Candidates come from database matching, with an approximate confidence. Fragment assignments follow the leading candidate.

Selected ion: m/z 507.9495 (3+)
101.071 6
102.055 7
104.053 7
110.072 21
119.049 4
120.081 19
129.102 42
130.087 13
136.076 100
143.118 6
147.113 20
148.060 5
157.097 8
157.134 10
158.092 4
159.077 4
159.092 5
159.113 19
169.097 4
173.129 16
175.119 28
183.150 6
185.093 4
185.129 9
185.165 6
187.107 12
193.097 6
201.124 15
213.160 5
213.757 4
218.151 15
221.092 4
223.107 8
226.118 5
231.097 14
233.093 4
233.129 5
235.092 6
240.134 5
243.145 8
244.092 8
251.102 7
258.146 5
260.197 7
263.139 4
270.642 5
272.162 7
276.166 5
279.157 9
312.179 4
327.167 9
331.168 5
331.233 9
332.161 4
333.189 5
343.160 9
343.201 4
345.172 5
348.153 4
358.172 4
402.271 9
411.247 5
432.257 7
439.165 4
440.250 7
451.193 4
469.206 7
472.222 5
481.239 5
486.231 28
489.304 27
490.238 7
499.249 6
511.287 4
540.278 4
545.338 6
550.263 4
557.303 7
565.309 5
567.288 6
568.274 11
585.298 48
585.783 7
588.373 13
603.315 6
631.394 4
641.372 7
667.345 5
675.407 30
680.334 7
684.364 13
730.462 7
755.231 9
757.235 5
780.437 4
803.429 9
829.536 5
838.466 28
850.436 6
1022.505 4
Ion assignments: 147.113 y1+ +K, 218.151 y2+ +A, 331.233 y3+ +L, 402.271 y4+ +A, 489.304 y5+ +S, 588.373 y6+ +V, 675.407 y7+ +S, 838.466 y8+ +Y, 243.145 b2+ +NK, 358.172 b3+ +D, 486.231 b4+ +Q, 585.298 b5+ +V, 684.364 b6+ +V, 129.102 y1-H2O+, 130.087 y1-NH3+, 201.124 y2-NH3+, 226.118 b2-NH3+, 469.206 b4-NH3+, 567.288 b5-H2O+, 568.274 b5-NH3+, 667.345 b6-NH3+, 557.303 a5+, 157.134 AL-CO internal, 159.077 SA internal, 159.113 SV-CO internal, 169.097 SV-H2O internal, 185.129 AL internal, 187.107 SV internal, 223.107 YS-CO internal, 233.093 YS-H2O internal, 240.134 VSA-H2O internal, 244.092 DQ internal, 251.102 YS internal, 258.146 VSA internal, 263.139 VY internal, 272.162 SAL internal, 343.160 DQV internal, 101.071 Imm-Q, 136.076 Imm-Y
Likeliest peptide: NKDQVVYSVSALAK (99%)
Modifications: none
Calculated monoisotopic mass: 1520.8199 Da
Bond coverage: 12 of 13
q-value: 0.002
Protein match: Myosin heavy chain (DPMN_036159, A0A9D4MD52)
Order not shown by the fragments: N1-K2

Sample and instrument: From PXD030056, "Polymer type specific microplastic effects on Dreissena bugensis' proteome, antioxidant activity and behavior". The sample comes from Dreissena rostriformis bugensis. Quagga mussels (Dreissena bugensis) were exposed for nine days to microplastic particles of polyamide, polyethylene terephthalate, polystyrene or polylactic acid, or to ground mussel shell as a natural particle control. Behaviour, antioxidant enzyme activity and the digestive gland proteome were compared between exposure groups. The sample: material: digestive gland. The proteins had been digested by trypsin. The instrument used was Q Exactive HF-X.